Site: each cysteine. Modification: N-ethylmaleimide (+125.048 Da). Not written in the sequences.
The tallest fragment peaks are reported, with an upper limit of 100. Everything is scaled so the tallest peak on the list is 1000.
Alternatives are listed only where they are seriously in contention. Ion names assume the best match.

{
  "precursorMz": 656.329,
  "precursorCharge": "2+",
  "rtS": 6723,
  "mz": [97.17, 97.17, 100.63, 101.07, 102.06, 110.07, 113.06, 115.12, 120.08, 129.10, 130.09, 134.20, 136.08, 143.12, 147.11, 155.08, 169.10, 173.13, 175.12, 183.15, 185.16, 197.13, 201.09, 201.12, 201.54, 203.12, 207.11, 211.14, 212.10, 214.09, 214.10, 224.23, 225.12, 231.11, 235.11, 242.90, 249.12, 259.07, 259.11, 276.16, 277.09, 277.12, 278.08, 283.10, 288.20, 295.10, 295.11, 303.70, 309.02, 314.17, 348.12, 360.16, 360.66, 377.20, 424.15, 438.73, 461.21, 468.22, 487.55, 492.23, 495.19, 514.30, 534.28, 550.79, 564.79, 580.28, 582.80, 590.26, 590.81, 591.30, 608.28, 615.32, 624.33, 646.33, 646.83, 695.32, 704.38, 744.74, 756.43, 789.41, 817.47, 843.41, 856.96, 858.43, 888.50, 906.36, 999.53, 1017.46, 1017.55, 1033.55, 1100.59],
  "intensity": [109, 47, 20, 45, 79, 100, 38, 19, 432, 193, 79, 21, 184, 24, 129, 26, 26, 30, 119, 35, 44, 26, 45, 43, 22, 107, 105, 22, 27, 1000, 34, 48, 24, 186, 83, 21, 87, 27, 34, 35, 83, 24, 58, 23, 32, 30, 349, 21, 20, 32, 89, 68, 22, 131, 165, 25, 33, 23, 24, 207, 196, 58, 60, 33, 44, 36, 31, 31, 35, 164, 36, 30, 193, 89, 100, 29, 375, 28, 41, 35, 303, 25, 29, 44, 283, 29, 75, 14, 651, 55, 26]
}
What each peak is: 147.11: y1, 276.16: y2, 377.20: y3, 492.23: y4, 591.30: y5, 704.38: y6, 817.47: y7, 888.50: y8, 1017.55: y9, 582.80: y10++, 295.11: b2, 424.15: b3, 495.19: b4, 608.28: b5, 129.10: y1-H2O, 130.09: y1-NH3, 999.53: y9-H2O, 1100.59: y10-CH4SO, 550.79: y10-CH4SO++, 231.11: b2-CH4SO, 360.16: b3-CH4SO, 590.26: b5-H2O, 756.43: b7-CH4SO, 580.28: a5, 624.33: parent-CH4SO++, 201.09: internal EA, 259.07: internal M[+15.9949]E-H2O, 277.09: internal M[+15.9949]E, 314.17: internal EAI, 348.12: internal M[+15.9949]EA, 461.21: internal M[+15.9949]EAI, 102.06: imm E, 120.08: imm F
Suggested sequence: FM[+15.9949]EAIIVDTEK - 0.99
Mods: oxidation on M2
Theoretical neutral mass: 1310.6428 Da
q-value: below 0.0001
Taxon: Drosophila melanogaster
Measured neutral mass: 1310.643 Da
Residues the ladder does not order: none

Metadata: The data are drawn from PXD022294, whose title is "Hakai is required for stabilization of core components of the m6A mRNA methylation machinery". Material from Drosophila melanogaster was analysed. Sample conditions: strain: S2R+; material: cells; genotype: control knockdown (lacZ dsRNA). Digestion protease: trypsin. The instrument in this experiment was Q Exactive Plus; ions were fragmented by HCD.